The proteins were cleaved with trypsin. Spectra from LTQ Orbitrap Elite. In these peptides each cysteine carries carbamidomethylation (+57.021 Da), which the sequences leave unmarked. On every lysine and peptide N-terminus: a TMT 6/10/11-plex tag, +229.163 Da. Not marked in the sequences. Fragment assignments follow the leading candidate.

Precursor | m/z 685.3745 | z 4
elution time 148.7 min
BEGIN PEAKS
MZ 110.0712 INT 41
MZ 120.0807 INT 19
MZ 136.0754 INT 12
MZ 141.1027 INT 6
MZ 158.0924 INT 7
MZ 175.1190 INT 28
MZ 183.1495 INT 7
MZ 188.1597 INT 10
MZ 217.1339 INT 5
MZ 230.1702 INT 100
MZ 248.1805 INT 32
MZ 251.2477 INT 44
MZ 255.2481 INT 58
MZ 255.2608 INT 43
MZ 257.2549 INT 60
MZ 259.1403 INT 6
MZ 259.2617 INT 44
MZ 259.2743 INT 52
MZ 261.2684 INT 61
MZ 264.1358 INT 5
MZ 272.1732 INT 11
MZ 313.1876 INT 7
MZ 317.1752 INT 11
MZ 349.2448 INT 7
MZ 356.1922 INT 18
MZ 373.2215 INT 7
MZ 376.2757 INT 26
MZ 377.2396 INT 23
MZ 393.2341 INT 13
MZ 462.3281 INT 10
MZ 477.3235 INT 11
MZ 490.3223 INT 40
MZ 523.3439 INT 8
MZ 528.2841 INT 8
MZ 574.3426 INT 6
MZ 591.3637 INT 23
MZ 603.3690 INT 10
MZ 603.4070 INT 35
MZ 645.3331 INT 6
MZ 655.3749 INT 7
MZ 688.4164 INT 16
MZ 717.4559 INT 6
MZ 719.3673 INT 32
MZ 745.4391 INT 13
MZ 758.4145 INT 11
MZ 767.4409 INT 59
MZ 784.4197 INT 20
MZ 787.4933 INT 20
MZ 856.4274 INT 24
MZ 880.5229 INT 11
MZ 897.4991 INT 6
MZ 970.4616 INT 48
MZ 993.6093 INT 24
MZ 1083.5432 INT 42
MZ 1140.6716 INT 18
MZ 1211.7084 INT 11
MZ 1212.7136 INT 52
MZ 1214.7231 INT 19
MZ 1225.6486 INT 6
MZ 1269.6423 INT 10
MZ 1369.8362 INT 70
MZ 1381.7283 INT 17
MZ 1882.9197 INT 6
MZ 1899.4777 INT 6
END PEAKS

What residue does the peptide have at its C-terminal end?
Lysine (K)

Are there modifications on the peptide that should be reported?
No modification to report.

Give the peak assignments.
230.17 = cleaved tag | 970.46 = b6 | 1083.54 = b7 | 110.07 = immonium H | 719.37 = b4 | 376.28 = y1 | 856.43 = b5 | 591.36 = y3 | 120.08 = immonium F | 688.42 = y4 | 745.44 = y5 | 477.32 = y2 | 1269.64 = b8 | 373.22 = y5++ | 574.34 = y3-NH3

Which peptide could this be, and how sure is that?
NNFNHNIWIVIGDNLGPNTK, probability 99%

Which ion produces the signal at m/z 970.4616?
What appears at m/z 970.4616 is b6, namely the first 6 residues (NNFNHN), charge 1+.